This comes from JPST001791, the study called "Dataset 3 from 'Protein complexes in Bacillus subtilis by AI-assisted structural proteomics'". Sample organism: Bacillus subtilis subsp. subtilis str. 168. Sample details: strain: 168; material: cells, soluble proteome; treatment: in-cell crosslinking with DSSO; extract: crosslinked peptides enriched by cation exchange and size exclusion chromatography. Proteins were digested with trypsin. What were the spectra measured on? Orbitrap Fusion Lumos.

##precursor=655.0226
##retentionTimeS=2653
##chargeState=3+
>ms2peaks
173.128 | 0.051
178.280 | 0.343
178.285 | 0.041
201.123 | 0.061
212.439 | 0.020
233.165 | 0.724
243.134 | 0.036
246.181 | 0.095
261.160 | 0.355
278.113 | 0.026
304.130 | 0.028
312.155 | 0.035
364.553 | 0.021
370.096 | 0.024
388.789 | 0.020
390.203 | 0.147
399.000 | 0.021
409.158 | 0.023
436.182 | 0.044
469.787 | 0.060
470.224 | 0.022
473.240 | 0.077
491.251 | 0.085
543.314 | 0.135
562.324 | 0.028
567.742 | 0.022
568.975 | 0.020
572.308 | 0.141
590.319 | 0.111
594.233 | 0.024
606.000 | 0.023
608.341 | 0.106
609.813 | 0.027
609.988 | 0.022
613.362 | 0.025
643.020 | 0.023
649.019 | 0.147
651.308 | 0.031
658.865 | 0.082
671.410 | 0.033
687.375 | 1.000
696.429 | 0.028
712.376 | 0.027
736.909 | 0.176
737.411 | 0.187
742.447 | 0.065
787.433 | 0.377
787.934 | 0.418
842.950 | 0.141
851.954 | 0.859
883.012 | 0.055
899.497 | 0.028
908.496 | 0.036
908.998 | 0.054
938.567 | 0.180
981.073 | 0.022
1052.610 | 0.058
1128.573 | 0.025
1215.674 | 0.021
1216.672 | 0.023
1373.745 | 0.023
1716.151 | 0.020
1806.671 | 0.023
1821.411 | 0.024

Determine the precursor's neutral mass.
Computed: 1962.046 Da. Method: (m/z − 1.00728) × 3.

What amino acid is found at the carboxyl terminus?
K, lysine.

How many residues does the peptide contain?
A total of 18 residues.

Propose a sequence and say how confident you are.
  FIETVGTYNPVAKPAEVK - very strong, 99%

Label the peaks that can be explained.
y13++ (687.375), y16++ (851.954), a2 (233.165), y15++ 13C (787.934), y15++ (787.433), b2 (261.160), y14++ 13C (737.411), y9 (938.567), y14++ (736.909), p-H2O+++ (649.019), b3 (390.203), b5-H2O (572.308), y16-H2O++ (842.950), y5 (543.314), b5 (590.319), y11++ (608.341), y2 (246.181), b4 (491.251), y12++ (658.865), b4-H2O (473.240), y7 (742.447), int(TV) (201.123), y9++ (469.787), y10 (1052.610), y17++ 13C (908.998), int(TV-CO) (173.128), int(GTYN) (436.182), y17++ (908.496), int(IE) (243.134), y6 (671.410), a5 (562.324), y17-H2O++ (899.497), int(YN) (278.113), y11 13C (1216.672), y13 (1373.745), y17+++ (606.000), y11 (1215.674)